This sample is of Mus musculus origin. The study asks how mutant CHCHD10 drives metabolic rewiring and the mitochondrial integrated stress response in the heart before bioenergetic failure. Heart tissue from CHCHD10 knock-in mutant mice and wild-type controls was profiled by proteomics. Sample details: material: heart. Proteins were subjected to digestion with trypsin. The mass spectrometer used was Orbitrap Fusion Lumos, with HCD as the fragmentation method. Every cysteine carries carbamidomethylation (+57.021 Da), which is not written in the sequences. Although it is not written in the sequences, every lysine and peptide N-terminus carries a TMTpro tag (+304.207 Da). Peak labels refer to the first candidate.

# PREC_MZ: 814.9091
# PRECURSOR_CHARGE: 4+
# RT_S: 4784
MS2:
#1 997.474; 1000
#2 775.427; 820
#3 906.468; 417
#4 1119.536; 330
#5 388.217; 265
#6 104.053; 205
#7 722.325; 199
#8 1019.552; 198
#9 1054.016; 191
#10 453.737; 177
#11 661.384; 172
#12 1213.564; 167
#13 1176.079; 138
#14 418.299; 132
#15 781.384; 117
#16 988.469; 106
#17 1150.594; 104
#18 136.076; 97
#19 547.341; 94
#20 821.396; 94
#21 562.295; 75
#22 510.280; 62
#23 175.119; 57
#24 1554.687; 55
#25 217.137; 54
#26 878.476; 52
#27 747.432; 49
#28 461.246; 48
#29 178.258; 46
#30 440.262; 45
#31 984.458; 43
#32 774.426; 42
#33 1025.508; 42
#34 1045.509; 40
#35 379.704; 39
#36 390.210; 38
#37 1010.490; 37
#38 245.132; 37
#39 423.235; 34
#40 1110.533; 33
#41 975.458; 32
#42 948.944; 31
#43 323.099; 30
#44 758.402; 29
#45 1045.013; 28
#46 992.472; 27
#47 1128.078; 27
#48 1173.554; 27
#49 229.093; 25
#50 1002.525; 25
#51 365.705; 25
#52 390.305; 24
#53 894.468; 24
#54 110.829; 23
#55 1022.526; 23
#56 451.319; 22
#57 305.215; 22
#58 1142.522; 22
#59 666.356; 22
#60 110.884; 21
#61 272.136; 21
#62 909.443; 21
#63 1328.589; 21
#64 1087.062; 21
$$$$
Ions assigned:
y18^2 997.474
b4 775.427
b5 906.468
y20^2 1119.536
imm M 104.053
y6 722.325
b6 1019.552
y19^2 1054.016
b3 661.384
y11 1213.564
y21^2 1176.079
b1 418.299
y18-H2O^2 988.469
b7 1150.594
imm Y 136.076
b2 547.341
y7 821.396
y5 562.295
y1 175.119
y14 1554.687
internal-ML-CO 217.137
a5 878.476
a4 747.432
y4 461.246
internal-PSVR 440.262
y8 984.458
y19-NH3^2 1045.509
y3 390.210
internal-ML 245.132
y20-H2O^2 1110.533
y17^2 948.944
b4-NH3 758.402
y19-H2O^2 1045.013
b18-H2O^2 1128.078
internal-NN 229.093
b6-NH3 1002.525
a1 390.305
b15^2 1022.526
tag ion 305.215
y10 1142.522
internal-PSVRPE 666.356
y2-NH3 272.136
y12 1328.589
ID: LENNMLMLPSVRPEDAGTYVCTATNR
ID confidence: very strong, 99%
Not ruled out: n/a
PTMs: only the fixed ones
Formula: C131[13C]7H227N37[15N]2O45S3
Theoretical neutral mass: 3255.6011 Da
Precursor error: +1.9 ppm
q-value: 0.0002
From protein: Basement membrane-specific heparan sulfate proteoglycan core protein (Hspg2, Q05793)
Location: 2942-2967
Species: Mus musculus
Observed mass: 3255.607 Da
Stretches of unproven order: S10-R12, P13-E14, G17-T18, T24-N25